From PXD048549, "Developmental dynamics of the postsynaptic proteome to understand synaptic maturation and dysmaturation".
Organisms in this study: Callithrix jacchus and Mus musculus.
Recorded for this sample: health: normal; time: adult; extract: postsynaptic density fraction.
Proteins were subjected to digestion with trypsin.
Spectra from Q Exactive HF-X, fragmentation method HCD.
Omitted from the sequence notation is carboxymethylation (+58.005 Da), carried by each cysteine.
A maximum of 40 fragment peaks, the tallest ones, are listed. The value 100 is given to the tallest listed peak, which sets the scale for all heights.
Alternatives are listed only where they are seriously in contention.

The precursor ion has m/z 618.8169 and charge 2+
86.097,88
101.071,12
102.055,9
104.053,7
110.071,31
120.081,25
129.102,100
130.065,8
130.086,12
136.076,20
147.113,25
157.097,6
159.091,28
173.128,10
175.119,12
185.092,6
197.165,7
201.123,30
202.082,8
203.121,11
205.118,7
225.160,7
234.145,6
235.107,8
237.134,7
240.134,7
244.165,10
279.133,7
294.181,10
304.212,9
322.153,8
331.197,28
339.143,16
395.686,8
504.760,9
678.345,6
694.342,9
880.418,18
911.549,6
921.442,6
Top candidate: DIKWDFTPSK
Estimated confidence: 99%
Modified residues: none | Formula: C58H85N13O17 | Share of listed intensity explained: 60% | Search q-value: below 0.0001 | Source protein: V-type proton ATPase catalytic subunit A (ATP6V1A, A0A8J8XGP7) | Protein's organism: Callithrix jacchus | Precursor neutral mass: 1235.619 Da | Order not fixed by the main ion series: D1-I2, D5-T7
Peak labels: L/I immonium = 86.097; F immonium = 120.081; y1-H2O = 129.102; y1-NH3 = 130.086; y1 = 147.113; int. PS-CO = 157.097; W immonium = 159.091; int. PS = 185.092; a2 = 201.123; y2 = 234.145; y3 = 331.197; y8^2 = 504.760; y6 = 694.342; y7 = 880.418